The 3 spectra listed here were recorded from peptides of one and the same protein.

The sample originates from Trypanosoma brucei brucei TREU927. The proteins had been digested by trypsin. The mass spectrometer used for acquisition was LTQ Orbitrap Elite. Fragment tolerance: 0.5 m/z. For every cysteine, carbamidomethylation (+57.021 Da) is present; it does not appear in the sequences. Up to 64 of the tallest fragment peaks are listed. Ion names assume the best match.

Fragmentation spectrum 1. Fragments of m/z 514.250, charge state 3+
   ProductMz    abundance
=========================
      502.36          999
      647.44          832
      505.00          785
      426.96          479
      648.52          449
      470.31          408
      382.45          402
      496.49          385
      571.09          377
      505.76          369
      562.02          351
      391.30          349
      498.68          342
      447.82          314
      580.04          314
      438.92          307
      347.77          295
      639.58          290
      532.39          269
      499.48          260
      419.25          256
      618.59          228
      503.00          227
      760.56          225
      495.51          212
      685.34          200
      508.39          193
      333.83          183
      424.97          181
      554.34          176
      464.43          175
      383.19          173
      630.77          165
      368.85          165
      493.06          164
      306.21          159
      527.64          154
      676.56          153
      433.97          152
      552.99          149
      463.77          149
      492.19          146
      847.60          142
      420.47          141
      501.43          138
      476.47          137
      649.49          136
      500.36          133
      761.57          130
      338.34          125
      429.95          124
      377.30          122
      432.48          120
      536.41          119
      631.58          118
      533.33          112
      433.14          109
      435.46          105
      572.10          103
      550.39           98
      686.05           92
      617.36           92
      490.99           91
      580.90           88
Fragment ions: 306.21 is y_2 +MR, 419.25 is y_3 +I, 532.39 is y_4 +L, 647.44 is y_5 +D, 760.56 is y_6 +L, 847.60 is y_7 +S, 493.06 is y_8^2 +H, 536.41 is y_9^2 +S, 580.04 is y_10^2 +S, 383.19 is b_4, 470.31 is b_5 +S, 347.77 is b_7^2 +SH, 391.30 is b_8^2 +S, 447.82 is b_9^2 +L, 562.02 is b_11^2 +DL, 618.59 is b_12^2 +I, 533.33 is y_4 isotope, 761.57 is y_6 isotope
Assignment: GGMHSSHSLDLIMR, 99%

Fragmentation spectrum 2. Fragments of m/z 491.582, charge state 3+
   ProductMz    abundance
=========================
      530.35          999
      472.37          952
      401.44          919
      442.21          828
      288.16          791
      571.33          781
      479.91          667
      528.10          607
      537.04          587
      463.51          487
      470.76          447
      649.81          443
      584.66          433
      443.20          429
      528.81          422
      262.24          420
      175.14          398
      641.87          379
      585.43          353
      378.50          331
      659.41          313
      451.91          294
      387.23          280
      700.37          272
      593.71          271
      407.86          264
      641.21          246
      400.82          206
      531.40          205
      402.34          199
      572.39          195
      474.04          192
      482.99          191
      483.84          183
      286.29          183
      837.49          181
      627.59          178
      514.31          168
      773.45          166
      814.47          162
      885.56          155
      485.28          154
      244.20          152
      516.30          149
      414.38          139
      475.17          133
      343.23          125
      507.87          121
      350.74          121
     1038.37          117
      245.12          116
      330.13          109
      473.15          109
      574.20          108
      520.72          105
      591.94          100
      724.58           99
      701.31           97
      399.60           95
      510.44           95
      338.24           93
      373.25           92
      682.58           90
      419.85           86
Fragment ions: 175.14 is y_1 +R, 288.16 is y_2 +L, 401.44 is y_3 +I, 530.35 is y_4 +E, 659.41 is y_5 +E, 773.45 is y_6 +N, 387.23 is y_6^2, 451.91 is y_7^2 +E, 516.30 is y_8^2 +E, 343.23 is b_3 +RDA, 442.21 is b_4 +V, 571.33 is b_5 +E, 286.29 is b_5^2, 700.37 is b_6 +E, 350.74 is b_6^2, 814.47 is b_7 +N, 407.86 is b_7^2, 472.37 is b_8^2 +E, 537.04 is b_9^2 +E, 649.81 is b_11^2 +IL, 244.20 is a_2, 402.34 is y_3 isotope, 531.40 is y_4 isotope, 572.39 is b_5 isotope, 701.31 is b_6 isotope
Assignment: RDAVEENEEILR, 99%

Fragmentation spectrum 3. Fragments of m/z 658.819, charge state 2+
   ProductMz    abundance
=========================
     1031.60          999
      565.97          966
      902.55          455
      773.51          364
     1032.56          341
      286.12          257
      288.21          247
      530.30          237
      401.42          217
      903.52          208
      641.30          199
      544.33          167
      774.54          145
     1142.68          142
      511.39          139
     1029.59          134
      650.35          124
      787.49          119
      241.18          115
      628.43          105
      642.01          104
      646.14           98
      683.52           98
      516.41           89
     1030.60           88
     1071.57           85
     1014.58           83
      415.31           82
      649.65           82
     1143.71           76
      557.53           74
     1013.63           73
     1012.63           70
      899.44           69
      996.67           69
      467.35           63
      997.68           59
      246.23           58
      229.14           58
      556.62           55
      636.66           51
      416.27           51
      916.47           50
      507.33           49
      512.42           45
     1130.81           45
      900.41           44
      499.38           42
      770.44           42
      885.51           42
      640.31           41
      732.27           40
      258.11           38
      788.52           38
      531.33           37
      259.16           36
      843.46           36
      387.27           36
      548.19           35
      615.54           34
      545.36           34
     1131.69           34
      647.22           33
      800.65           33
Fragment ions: 288.21 is y_2 +LR, 401.42 is y_3 +I, 530.30 is y_4 +E, 773.51 is y_6 +NE, 902.55 is y_7 +E, 1031.60 is y_8 +E, 1130.81 is y_9 +V, 565.97 is y_9^2, 286.12 is b_3 +DAV, 415.31 is b_4 +E, 544.33 is b_5 +E, 787.49 is b_7 +NE, 916.47 is b_8 +E, 1029.59 is b_9 +I, 1142.68 is b_10 +L, 885.51 is y_7-NH3, 1013.63 is y_8-H2O, 1014.58 is y_8-NH3, 640.31 is b_6-H2O, 641.30 is b_6-NH3, 770.44 is b_7-NH3, 899.44 is b_8-NH3, 1012.63 is b_9-NH3, 258.11 is a_3, 516.41 is y_8^2 or a_5, 531.33 is y_4 isotope, 545.36 is b_5 isotope, 774.54 is y_6 isotope, 788.52 is b_7 isotope, 900.41 is b_8-NH3 isotope, 903.52 is y_7 isotope, 1030.60 is b_9 isotope, 1032.56 is y_8 isotope, 1131.69 is y_9 isotope, 1143.71 is b_10 isotope
Assignment: DAVEENEEILR, 99%

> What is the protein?
Uncharacterized protein (Tb07.21H15.390, Q57XS1).

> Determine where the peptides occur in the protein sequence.
RDAVEENEEILR (34-45), DAVEENEEILR (35-45), GGMHSSHSLDLIMR (74-87).

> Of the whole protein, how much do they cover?
26 of 154 residues, which is 17%.